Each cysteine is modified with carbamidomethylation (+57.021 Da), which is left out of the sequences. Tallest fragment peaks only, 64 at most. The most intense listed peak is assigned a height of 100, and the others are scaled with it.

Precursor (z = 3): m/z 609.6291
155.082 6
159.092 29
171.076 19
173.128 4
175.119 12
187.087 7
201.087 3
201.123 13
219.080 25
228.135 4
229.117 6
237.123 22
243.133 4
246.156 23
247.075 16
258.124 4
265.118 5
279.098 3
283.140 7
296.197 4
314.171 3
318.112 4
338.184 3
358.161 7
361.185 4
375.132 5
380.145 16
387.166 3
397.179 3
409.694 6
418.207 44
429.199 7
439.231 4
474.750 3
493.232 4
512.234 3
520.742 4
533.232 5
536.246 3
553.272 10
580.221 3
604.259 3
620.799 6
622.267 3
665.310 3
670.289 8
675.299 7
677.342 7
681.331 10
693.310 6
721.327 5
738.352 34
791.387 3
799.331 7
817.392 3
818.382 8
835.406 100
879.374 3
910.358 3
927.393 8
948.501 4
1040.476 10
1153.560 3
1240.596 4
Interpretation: DMAGVLSILQEHGDDAR
How sure: 99%
Chemical formula: C75H123N23O28S
Calculated mass: 1825.8629 Da
Intensity explained: 26%
Backbone bonds with an ion: 14 of 16
Protein: Carbon monoxide dehydrogenase, medium subunit (coxM, Q5LQT7)
Protein positions: 13-29
Protein's organism: Ruegeria pomeroyi
Measured neutral mass: 1825.865 Da
Peak annotations: 175.119 = y1, 219.080 = a2, 228.135 = int(AGV), 246.156 = y2, 247.075 = b2, 318.112 = b3, 361.185 = y3, 375.132 = b4, 512.234 = y9-NH3^2+, 520.742 = y9^2+, 533.232 = y5, 620.799 = y11^2+, 670.289 = y6, 677.342 = y12^2+, 799.331 = y7, 910.358 = y8-NH3, 927.393 = y8, 1040.476 = y9, 1153.560 = y10, 1240.596 = y11
Likely co-fragmented peptide: TYDIEAWLPGQNTYR, charge 3, m/z 609.63; its peaks: 265.118 = b2, 338.184 = y2, 380.145 = b3, 439.231 = y3, 493.232 = b4, 553.272 = y4, 681.331 = y5, 693.310 = b6, 738.352 = y6, 835.406 = y7

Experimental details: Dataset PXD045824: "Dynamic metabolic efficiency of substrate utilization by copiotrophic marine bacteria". Organisms in this study: Alteromonas macleodii and Ruegeria pomeroyi DSS-3. Experimental condition: strain: DSS-3; material: cells; medium: acetate. The proteins had been digested by trypsin. The spectra were recorded on Orbitrap Fusion.